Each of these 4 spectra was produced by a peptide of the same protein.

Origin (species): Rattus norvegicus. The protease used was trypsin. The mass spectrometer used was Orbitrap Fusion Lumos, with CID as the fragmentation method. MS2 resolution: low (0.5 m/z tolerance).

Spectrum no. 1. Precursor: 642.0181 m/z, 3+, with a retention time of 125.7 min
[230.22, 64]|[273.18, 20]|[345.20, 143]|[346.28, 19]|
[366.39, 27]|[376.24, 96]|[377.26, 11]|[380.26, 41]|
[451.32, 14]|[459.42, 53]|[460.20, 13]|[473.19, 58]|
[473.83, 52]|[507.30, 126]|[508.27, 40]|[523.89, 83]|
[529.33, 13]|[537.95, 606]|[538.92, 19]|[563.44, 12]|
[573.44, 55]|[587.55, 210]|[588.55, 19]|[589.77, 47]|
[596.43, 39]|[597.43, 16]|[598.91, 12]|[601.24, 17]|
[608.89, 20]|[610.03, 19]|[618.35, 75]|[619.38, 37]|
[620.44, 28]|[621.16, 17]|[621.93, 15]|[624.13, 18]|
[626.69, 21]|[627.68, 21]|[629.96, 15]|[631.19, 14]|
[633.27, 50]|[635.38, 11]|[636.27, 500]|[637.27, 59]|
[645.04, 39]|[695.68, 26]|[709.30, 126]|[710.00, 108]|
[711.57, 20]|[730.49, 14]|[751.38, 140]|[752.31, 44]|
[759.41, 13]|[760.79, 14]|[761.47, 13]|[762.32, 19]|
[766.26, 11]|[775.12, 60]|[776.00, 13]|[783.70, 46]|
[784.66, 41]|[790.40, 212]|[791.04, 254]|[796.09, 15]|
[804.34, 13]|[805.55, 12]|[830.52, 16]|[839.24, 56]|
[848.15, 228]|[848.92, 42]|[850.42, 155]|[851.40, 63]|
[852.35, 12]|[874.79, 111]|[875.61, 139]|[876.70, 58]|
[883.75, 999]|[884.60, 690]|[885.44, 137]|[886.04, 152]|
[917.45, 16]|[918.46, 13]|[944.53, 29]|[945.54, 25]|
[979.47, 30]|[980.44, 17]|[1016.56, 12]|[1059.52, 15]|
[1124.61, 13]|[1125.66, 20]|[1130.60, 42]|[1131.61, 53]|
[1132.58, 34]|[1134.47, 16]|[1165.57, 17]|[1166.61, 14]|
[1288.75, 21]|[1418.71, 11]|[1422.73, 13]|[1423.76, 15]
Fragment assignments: y1 +K(+229.16) = 376.24, y2 +M = 507.30, y4 +DE = 751.38, y5 +V = 850.42, y6 +E = 979.47, y7 +W = 1165.57, y9++ +GK(+229.16) = 790.40, b1 +(+229.16)-D = 345.20, b3++ +GK(+229.16) = 380.26, b5++ +WE = 537.95, b6++ +V = 587.55, b7 +D = 1288.75, b7++ = 645.04, b8++ +E = 709.30, b9++ +M = 775.12, y3-H2O = 618.35, y1 13C = 377.26, y2 13C = 508.27, y4 13C = 752.31, y5 13C = 851.40, y6 13C = 980.44, y7 13C = 1166.61
Suggested sequence: (+229.16)-DGK(+229.16)WEVDEMK(+229.16) (confidence 0.99)

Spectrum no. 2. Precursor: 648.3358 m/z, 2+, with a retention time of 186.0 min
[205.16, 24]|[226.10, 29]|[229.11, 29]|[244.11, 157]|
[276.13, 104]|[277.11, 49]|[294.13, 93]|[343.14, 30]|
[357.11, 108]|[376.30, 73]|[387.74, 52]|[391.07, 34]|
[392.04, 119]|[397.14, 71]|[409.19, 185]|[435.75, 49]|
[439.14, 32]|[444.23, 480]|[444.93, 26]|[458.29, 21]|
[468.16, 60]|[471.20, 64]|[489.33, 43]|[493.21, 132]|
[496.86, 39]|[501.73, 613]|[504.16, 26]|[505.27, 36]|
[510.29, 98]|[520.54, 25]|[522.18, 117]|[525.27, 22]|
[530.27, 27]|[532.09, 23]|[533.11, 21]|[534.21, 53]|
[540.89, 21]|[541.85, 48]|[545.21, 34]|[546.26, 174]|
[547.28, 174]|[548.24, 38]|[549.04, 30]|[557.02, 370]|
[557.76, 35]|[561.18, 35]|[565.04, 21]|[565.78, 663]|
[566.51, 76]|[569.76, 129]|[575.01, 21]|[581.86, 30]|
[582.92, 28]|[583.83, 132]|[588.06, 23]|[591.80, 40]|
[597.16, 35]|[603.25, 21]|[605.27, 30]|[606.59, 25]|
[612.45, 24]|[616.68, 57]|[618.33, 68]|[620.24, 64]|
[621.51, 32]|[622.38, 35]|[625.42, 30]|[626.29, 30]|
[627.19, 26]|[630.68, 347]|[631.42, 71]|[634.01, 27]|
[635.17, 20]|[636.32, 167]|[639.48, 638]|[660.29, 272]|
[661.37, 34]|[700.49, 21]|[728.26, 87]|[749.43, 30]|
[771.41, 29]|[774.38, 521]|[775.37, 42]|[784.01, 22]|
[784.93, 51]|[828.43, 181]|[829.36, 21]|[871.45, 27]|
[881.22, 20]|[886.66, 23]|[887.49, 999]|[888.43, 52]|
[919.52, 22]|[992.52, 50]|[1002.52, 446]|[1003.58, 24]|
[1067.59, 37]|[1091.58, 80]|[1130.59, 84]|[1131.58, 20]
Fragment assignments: y2 +QF = 294.13, y3 +D = 409.19, y4 +L = 522.18, y5 +N = 636.32, y6 +L = 749.43, b3 +(+229.16)-TSE = 547.28, b4 +L = 660.29, b5 +N = 774.38, b6 +L = 887.49, b7 +D = 1002.52, b8 +Q = 1130.59, y2-H2O = 276.13, y3-NH3 = 392.04, y5-H2O = 618.33, p-H2O++ = 639.48, b3 13C = 548.24, b4 13C = 661.37, b5 13C = 775.37, b6 13C = 888.43, b7 13C = 1003.58, b8 13C = 1131.58
Suggested sequence: (+229.16)-TSELNLDQF (confidence 0.99)

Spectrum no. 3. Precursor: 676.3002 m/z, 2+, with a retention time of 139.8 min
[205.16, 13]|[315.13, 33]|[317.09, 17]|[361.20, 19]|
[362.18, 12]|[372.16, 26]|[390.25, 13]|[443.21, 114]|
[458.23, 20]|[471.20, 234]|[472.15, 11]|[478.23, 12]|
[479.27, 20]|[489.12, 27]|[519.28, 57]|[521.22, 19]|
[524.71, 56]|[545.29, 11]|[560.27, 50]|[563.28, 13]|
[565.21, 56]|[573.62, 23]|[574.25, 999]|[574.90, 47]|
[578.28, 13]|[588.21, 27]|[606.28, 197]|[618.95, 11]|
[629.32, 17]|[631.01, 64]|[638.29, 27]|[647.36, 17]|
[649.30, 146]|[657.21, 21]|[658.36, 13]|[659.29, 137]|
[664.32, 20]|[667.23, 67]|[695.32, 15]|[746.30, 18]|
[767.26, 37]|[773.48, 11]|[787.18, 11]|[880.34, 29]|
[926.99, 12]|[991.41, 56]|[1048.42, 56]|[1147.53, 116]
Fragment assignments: y3 +GVW = 361.20, y4 +C(+57.02) = 521.22, b2 +(+229.16)-C(+57.02)E = 519.28, b3 +S = 606.28, b7 = 991.41, b8 +G = 1048.42, b9 +V = 1147.53, y5-H2O = 560.27, y6-H2O = 657.21, b3-H2O = 588.21, b4-H2O = 659.29, a4 = 649.30, p-H2O++ = 667.23
Suggested sequence: (+229.16)-C(+57.02)ESAPGC(+57.02)GVW (confidence 0.99)

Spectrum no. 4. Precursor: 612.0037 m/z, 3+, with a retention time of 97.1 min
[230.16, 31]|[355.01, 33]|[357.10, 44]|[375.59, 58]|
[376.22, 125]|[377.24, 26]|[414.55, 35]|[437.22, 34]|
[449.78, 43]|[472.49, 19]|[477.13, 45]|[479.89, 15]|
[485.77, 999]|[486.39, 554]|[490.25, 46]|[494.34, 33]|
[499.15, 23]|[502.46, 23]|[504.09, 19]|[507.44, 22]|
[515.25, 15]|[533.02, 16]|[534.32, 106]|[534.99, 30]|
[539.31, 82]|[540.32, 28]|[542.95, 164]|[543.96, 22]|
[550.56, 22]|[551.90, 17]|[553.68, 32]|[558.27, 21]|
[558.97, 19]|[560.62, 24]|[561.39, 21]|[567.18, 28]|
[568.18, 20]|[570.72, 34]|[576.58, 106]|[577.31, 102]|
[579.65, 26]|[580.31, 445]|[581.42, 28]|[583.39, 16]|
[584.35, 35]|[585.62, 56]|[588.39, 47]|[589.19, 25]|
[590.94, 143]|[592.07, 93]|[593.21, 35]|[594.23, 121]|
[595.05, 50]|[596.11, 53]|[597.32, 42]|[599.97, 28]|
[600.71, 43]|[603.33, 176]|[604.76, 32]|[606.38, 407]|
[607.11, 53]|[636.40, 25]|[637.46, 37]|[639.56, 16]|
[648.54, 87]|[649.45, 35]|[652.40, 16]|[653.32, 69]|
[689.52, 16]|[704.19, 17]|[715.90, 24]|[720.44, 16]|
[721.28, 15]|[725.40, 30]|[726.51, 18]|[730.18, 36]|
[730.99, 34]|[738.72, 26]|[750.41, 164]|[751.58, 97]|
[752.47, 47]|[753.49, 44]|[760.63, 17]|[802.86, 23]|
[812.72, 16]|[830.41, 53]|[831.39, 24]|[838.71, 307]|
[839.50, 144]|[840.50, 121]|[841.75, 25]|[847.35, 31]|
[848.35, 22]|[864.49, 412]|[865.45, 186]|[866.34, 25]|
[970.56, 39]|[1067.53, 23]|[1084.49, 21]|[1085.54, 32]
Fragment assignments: y1 +K(+229.16) = 376.22, y2 +Y = 539.31, y3 +N = 653.32, y4 +P = 750.41, y5 +N = 864.49, y6++ +D = 490.25, b6 = 970.56, b6++ = 485.77, b7 +N = 1084.49, b7++ = 542.95, b9++ +PN = 648.54, y8-H2O++ = 603.33, b4-NH3 = 725.40, p-H2O+++ = 606.38, y1 13C = 377.24, y2 13C = 540.32, b4-NH3 13C = 726.51, y4 13C = 751.58, y5 13C = 865.45
Suggested sequence: (+229.16)-QRPMIDNPNYK(+229.16) (confidence 0.98)

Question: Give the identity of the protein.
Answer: Calnexin (Canx, P35565).

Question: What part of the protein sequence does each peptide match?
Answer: DGKWEVDEMK (102-111), TSELNLDQF (172-180), CESAPGCGVW (361-370), QRPMIDNPNYK (371-381).

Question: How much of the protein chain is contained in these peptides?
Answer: 40 of 591 residues covered (7%).